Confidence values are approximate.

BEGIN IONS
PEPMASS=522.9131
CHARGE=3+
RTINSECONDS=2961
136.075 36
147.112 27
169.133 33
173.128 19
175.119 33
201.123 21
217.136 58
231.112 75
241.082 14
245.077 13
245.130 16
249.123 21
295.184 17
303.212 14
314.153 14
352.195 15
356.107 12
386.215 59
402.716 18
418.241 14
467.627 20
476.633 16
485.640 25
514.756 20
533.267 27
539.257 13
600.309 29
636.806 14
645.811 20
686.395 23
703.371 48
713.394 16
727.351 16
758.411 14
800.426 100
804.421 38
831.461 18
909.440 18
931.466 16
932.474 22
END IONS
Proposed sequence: EFEEDLTGIDDRK
Conf.: secure, 99%
Not ruled out: -
Modified residues: none
Elemental formula: C66H103N17O27
Theoretical neutral mass: 1565.7209 Da
Intensity explained: 24%
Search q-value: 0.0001
Source protein: Retinol-binding protein 1 (RBP1, P09455)
Organism: Homo sapiens
Order not shown by the fragments: E1-F2, E3-L6, G8-I9
What each peak is: 147.112 is y1 +K, 303.212 is y2 +R, 418.241 is y3 +D, 533.267 is y4 +D, 703.371 is y6 +GI, 352.195 is y6++, 804.421 is y7 +T, 402.716 is y7++, 645.811 is y11++, 636.806 is y11-H2O++, 249.123 is a2
Likely co-fragmented peptide: IMSIVDPNR, 2+, precursor 522.78. Ions: 175.119 is y1, 245.130 is b2, 386.215 is y3, 600.309 is y5, 713.394 is y6, 800.426 is y7, 931.466 is y8

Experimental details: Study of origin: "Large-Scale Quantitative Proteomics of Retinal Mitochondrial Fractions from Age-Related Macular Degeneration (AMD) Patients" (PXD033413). Sampled organism(s): Homo sapiens. Sample details: material: retinal pigment epithelium, organelle-enriched fraction; clinical group: no AMD (Minnesota Grading System stage 1). The proteins had been digested by trypsin. Mass spectrometer used: Orbitrap Fusion Lumos.